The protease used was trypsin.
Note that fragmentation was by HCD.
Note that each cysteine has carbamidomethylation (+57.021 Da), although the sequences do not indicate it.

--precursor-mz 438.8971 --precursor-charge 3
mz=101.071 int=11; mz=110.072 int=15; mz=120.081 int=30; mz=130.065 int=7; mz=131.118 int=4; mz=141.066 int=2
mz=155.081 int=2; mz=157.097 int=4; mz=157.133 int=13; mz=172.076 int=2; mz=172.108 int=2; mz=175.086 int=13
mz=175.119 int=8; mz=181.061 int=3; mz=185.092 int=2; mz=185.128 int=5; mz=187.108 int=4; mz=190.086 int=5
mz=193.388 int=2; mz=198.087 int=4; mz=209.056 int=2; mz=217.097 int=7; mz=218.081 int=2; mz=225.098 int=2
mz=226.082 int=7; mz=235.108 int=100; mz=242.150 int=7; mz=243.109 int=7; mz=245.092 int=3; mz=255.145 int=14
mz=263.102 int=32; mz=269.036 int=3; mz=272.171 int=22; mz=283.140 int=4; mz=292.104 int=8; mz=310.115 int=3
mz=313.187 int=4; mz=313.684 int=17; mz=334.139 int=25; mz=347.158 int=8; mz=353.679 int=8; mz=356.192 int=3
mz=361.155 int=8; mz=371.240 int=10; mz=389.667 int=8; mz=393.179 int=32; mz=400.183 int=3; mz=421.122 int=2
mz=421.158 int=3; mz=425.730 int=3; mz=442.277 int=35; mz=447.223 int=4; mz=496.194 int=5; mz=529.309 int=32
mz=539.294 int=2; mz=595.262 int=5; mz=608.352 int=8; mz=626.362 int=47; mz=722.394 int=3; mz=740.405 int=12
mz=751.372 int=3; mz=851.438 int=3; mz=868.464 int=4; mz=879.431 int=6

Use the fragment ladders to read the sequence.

The precursor ion (m/z 438.8971, charge 3+) has a neutral mass of 1313.669 Da.

y ladder, read from the C-terminal end, beginning with water plus a proton (19.018):
y1 175.119: +156.101 = R
y2 272.171: +97.052 = P
y3 371.240: +99.069 = V
y4 442.277: +71.037 = A
y5 529.309: +87.032 = S
y6 626.362: +97.053 = P
y7 740.405: +114.043 = N
y8 868.464: +128.059 = Q
Gap from the last y ion to MH+: 446.21 = a gap that this step does not resolve

b ladder, read from the N-terminal end, beginning with a proton (1.007):
b2 263.102: +262.095 = a gap, perhaps D + F, or M + M
b3 334.139: +71.037 = A
b4 447.223: +113.084 = L/I

Combined: <gap 262.095>ALQNPSAVPR. These steps give only the mass of each gap. Each L may be isoleucine.

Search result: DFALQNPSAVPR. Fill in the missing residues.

262.095 Da is DF, whose residues add up to 262.095.
Total: 1313.673 Da calculated, 1313.669 Da from the precursor.

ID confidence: secure
Peak assignments:
101.071 → immonium Q
120.081 → immonium F
157.097 → internal PS-CO
157.133 → internal AL-CO
175.119 → y1
185.092 → internal PS
185.128 → internal AL
235.108 → a2
242.150 → internal LQ
243.109 → internal QN
245.092 → b2-H2O
255.145 → y2-NH3
263.102 → b2
272.171 → y2
313.187 → internal ALQ
313.684 → y6++
334.139 → b3
356.192 → internal LQN
371.240 → y3
425.730 → y8-H2O++
442.277 → y4
447.223 → b4
529.309 → y5
608.352 → y6-H2O
626.362 → y6
722.394 → y7-H2O
740.405 → y7
851.438 → y8-NH3
868.464 → y8